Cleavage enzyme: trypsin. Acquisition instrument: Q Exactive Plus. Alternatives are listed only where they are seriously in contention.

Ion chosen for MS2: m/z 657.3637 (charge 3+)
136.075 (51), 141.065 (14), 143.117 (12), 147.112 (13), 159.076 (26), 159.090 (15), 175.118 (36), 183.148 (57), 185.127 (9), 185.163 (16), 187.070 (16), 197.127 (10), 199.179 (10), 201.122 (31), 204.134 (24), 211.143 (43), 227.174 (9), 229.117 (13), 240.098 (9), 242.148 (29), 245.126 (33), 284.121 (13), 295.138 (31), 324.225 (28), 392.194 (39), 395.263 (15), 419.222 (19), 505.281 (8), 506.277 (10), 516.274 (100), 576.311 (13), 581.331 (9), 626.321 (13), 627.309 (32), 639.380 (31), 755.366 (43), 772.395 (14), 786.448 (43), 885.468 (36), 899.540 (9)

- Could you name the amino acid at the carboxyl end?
  Residue: lysine (K).

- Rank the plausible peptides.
  1) GEPILAPFFILQQPSQGK (very strong, 99%)

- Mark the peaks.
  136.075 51 unknown
141.065 14 unknown
143.117 12 unknown
147.112 13 y1
159.076 26 a2
159.090 15 unknown
175.118 36 unknown
183.148 57 unknown
185.127 9 unknown
185.163 16 unknown
187.070 16 b2
197.127 10 unknown
199.179 10 unknown
201.122 31 unknown
204.134 24 y2
211.143 43 unknown
227.174 9 unknown
229.117 13 unknown
240.098 9 unknown
242.148 29 unknown
245.126 33 unknown
284.121 13 b3
295.138 31 unknown
324.225 28 internal-PIL
392.194 39 internal-PFF
395.263 15 internal-PILA
419.222 19 y4
505.281 8 internal-PFFI
506.277 10 unknown
516.274 100 y5
576.311 13 unknown
581.331 9 b6
626.321 13 y6-H2O
627.309 32 y6-NH3
639.380 31 internal-PILAPF
755.366 43 y7-NH3
772.395 14 y7
786.448 43 unknown
885.468 36 y8
899.540 9 unknown

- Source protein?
  Vps16 N-terminal domain-containing protein (PTTT1_LOCUS39620, A0A8J9TA05), residues 197 to 214.